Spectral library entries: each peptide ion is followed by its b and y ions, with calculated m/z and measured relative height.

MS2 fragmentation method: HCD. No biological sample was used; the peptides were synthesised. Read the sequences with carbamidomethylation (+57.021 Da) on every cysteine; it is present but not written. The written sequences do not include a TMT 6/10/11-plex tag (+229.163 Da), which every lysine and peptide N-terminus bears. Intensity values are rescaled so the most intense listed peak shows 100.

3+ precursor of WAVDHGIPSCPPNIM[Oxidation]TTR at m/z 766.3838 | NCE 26
- 448.235 : 100 <b6++>
- 504.777 : 56 <b7++>
- 645.302 : 48 <y11++>
- 1289.598 : 42 <y11>
- 1008.546 : 34 <b7>
- 945.482 : 29 <y8>
- 473.245 : 18 <y8++>
- 419.724 : 13 <b5++>
- 701.382 : 12 <b4>
- 895.462 : 11 <b6>
- 676.835 : 9 <b10++>
- 553.260 : 7 <y9++>
- 848.429 : 5 <y7>
- 838.441 : 4 <b5>
- 1105.513 : 4 <y9>
- 1192.545 : 4 <y10>
- 424.718 : 2 <y7++>
- 586.355 : 2 <b3>
- 596.819 : 2 <b9++>
- 701.844 : 2 <y12++>
- 798.885 : 2 <y14++>
- 175.119 : 1 <y1>
- 524.250 : 1 <y4>
- 1352.662 : 1 <b10>
- 1459.703 : 1 <y13>

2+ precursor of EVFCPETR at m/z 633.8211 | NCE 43
- 276.167 : 100 <y2>
- 359.213 : 77 <b1>
- 458.281 : 67 <b2>
- 605.350 : 62 <b3>
- 175.119 : 58 <y1>
- 765.380 : 30 <b4>
- 502.262 : 20 <y4>
- 908.429 : 20 <y7>
- 809.361 : 14 <y6>
- 662.293 : 9 <y5>
- 991.476 : 5 <b6>
- 405.209 : 2 <y3>

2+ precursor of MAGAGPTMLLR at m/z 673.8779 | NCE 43
- 175.119 : 100 <y1>
- 617.328 : 71 <b5>
- 361.211 : 52 <b1>
- 815.428 : 48 <b7>
- 560.306 : 40 <b4>
- 489.269 : 33 <b3>
- 986.545 : 25 <y10>
- 787.449 : 24 <y7>
- 432.248 : 22 <b2>
- 946.469 : 21 <b8>
- 532.328 : 18 <y4>
- 915.508 : 18 <y9>
- 288.203 : 12 <y2>
- 394.228 : 8 <y7++>
- 401.287 : 8 <y3>
- 730.428 : 8 <y6>
- 1059.553 : 6 <b9>
- 858.487 : 5 <y8>
- 714.381 : 3 <b6>

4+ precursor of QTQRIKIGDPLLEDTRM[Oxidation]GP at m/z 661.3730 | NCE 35
- 500.308 : 100 <b9+++>
- 570.354 : 10 <b11+++>
- 689.405 : 7 <b14+++>
- 608.049 : 6 <b12+++>
- 577.276 : 5 <y5>
- 749.959 : 5 <b9++>
- 1144.567 : 5 <y10>
- 532.659 : 3 <b10+++>
- 821.346 : 3 <y7>
- 651.063 : 2 <b13+++>
- 692.303 : 2 <y6>
- 855.027 : 2 <b11++>
- 934.430 : 2 <y8>

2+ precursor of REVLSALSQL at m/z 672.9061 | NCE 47
- 407.753 : 100 <b5++>
- 443.271 : 52 <b6++>
- 814.498 : 35 <b5>
- 885.536 : 34 <b6>
- 386.271 : 28 <b1>
- 132.102 : 21 <y1>
- 515.314 : 16 <b2>
- 499.813 : 14 <b7++>
- 614.382 : 11 <b3>
- 727.466 : 10 <b4>
- 260.160 : 4 <y2>
- 543.329 : 4 <b8++>
- 998.620 : 4 <b7>
- 347.193 : 2 <y3>
- 1085.652 : 2 <b8>

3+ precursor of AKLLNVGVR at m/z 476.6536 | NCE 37
- 499.842 : 100 <b5++>
- 577.887 : 90 <b7++>
- 175.119 : 60 <y1>
- 442.820 : 32 <b4++>
- 386.278 : 28 <b3++>
- 549.376 : 25 <b6++>
- 627.421 : 21 <b8++>
- 329.736 : 15 <b2++>
- 544.320 : 15 <y5>
- 564.377 : 13 <y8++>
- 657.404 : 13 <y6>
- 770.488 : 12 <y7>
- 301.207 : 8 <b1>
- 331.209 : 7 <y3>
- 430.277 : 7 <y4>
- 998.676 : 4 <b5>
- 274.187 : 2 <y2>
- 1154.766 : 2 <b7>
- 884.633 : 1 <b4>

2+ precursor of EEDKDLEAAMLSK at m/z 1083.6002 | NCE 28
- 1075.567 : 100 <b5>
- 782.463 : 94 <y10++>
- 1091.633 : 66 <y8>
- 463.308 : 53 <y2>
- 603.282 : 51 <b3>
- 1317.694 : 44 <b7>
- 376.276 : 43 <y1>
- 849.507 : 40 <y6>
- 576.392 : 33 <y3>
- 707.432 : 29 <y4>
- 1459.768 : 29 <b9>
- 904.497 : 26 <y12++>
- 978.549 : 25 <y7>
- 1563.918 : 25 <y10>
- 778.469 : 24 <y5>
- 1388.731 : 23 <b8>
- 1590.809 : 23 <b10>
- 730.388 : 21 <b9++>
- 839.976 : 20 <y11++>
- 852.450 : 19 <b11++>
- 795.908 : 18 <b10++>
- 960.540 : 18 <b4>
- 1188.651 : 15 <b6>
- 359.213 : 14 <b1>
- 1703.893 : 14 <b11>
- 1206.660 : 13 <y9>
- 488.255 : 11 <b2>
- 694.869 : 11 <b8++>
- 895.966 : 9 <b12++>
- 1790.925 : 7 <b12>
- 659.351 : 6 <b7++>
- 1807.988 : 4 <y12>

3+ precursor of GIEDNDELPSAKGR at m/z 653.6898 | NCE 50
- 644.345 : 100 <b4>
- 873.415 : 88 <b6>
- 287.192 : 78 <b1>
- 400.276 : 70 <b2>
- 529.318 : 52 <b3>
- 844.520 : 40 <y6>
- 175.119 : 31 <y1>
- 758.388 : 25 <b5>
- 1002.458 : 16 <b7>
- 232.140 : 15 <y2>
- 422.764 : 15 <y6++>
- 747.467 : 9 <y5>
- 957.604 : 5 <y7>
- 479.306 : 4 <y7++>
- 660.435 : 4 <y4>
- 1086.647 : 4 <y8>
- 589.398 : 3 <y3>
- 601.341 : 3 <y9++>
- 295.203 : 2 <y3++>
- 330.721 : 2 <y4++>
- 374.237 : 2 <y5++>
- 543.827 : 2 <y8++>
- 1115.542 : 2 <b8>
- 1315.717 : 1 <y10>

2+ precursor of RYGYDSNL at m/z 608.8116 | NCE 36
- 442.727 : 100 <b5++>
- 543.264 : 27 <b7++>
- 884.446 : 16 <b5>
- 486.243 : 9 <b6++>
- 1085.521 : 7 <b7>
- 971.478 : 5 <b6>
- 132.102 : 4 <y1>
- 386.271 : 4 <b1>
- 385.213 : 3 <b4++>
- 769.419 : 3 <b4>
- 246.145 : 2 <y2>

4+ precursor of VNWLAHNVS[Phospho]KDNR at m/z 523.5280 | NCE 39
- 629.361 : 100 <b3>
- 289.162 : 98 <y2>
- 443.282 : 71 <b2>
- 813.482 : 39 <b5>
- 742.445 : 31 <b4>
- 175.119 : 14 <y1>
- 329.239 : 12 <b1>
- 532.796 : 11 <b7++>
- 475.774 : 9 <b6++>
- 426.877 : 6 <y8+++>
- 381.227 : 5 <y4++>
- 571.282 : 3 <y7++>
- 601.650 : 3 <b11+++>
- 675.330 : 3 <y9++>
- 404.189 : 2 <y3>
- 639.811 : 2 <y8++>
- 950.541 : 1 <b6>

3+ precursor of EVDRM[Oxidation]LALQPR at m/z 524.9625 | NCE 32
- 365.208 : 100 <b4++>
- 573.308 : 100 <b3>
- 500.790 : 75 <y8++>
- 584.352 : 75 <y5>
- 651.358 : 75 <b9++>
- 513.314 : 50 <y4>
- 697.436 : 50 <y6>
- 272.172 : 25 <y2>
- 587.329 : 25 <b8++>

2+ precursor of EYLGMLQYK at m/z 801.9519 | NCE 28
- 359.213 : 100 <b1>
- 376.276 : 70 <y1>
- 635.360 : 69 <b3>
- 522.276 : 67 <b2>
- 539.339 : 59 <y2>
- 667.398 : 47 <y3>
- 968.544 : 46 <y6>
- 780.482 : 37 <y4>
- 823.422 : 37 <b5>
- 692.382 : 29 <b4>
- 936.506 : 26 <b6>
- 1064.565 : 20 <b7>
- 1244.691 : 18 <y8>
- 1081.628 : 16 <y7>
- 911.522 : 11 <y5>
- 622.849 : 4 <y8++>

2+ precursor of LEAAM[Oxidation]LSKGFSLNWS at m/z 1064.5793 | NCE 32
- 919.018 : 100 <b13++>
- 472.297 : 64 <b2>
- 1012.058 : 50 <b14++>
- 343.254 : 43 <b1>
- 543.334 : 43 <b3>
- 805.455 : 43 <b11++>
- 614.371 : 36 <b4>
- 761.939 : 36 <b10++>
- 861.997 : 36 <b12++>
- 761.406 : 21 <b5>
- 1254.668 : 21 <y9>
- 659.894 : 14 <b8++>
- 874.491 : 14 <b6>
- 961.523 : 14 <b7>
- 292.129 : 7 <y2>
- 688.405 : 7 <b9++>
- 1167.636 : 7 <y8>
- 1367.752 : 7 <y10>